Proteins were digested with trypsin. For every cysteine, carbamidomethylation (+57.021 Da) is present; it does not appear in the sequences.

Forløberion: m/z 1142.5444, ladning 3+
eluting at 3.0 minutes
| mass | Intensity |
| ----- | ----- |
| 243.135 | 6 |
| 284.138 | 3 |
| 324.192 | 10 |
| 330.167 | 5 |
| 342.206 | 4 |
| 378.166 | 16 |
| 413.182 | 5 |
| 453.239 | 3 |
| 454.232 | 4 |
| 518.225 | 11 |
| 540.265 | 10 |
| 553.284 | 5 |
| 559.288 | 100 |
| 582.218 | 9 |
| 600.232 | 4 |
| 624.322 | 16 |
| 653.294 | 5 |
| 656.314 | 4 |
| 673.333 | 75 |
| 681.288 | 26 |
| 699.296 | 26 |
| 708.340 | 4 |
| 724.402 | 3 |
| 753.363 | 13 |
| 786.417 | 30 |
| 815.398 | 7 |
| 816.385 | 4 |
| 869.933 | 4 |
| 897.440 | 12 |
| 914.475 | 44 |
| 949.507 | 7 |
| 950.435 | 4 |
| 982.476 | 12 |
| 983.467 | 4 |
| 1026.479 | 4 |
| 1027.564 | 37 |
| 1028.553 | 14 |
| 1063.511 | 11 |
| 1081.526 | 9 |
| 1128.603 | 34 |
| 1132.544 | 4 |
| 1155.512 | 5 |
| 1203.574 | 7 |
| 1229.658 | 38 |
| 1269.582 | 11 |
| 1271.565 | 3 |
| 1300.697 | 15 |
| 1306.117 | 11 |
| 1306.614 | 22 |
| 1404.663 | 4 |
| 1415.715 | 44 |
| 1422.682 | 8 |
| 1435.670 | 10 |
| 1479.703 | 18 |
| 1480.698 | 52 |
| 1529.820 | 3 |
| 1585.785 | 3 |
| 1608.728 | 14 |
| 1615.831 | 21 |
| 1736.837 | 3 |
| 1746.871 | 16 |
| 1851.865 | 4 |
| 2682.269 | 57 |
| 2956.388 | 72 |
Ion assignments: 324.192: b_3-H2O+; 342.206: b_3+; 453.239: b_4-H2O+; 540.265: b_5-H2O+; 553.284: y_4+; 624.322: y_5+; 753.363: y_6+; 815.398: b_7+; 982.476: y_16++; 1026.479: y_8+; 1155.512: y_9+; 1269.582: y_10+; 1306.117: y_21++; 1306.614: y_21++ isotope; 1479.703: y_12+; 1608.728: y_13+; 1736.837: y_14+; 2682.269: y_22+
Proposed sequence: EVLESWANAEWFLNKEPLNECIEACVFK, 90%
Chemical formula: C155H229N37O47S2; Theoretical neutral mass: 3424.6108 Da; Intensity explained: 21%; Backbone bonds with an ion: 13 of 27; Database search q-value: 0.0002; Taxon: Helicobacter pylori; Residues the ladder does not order: E1-L3, E4-W6, N8-F12, L13-N14, P17-L18, C21-I22, C25-K28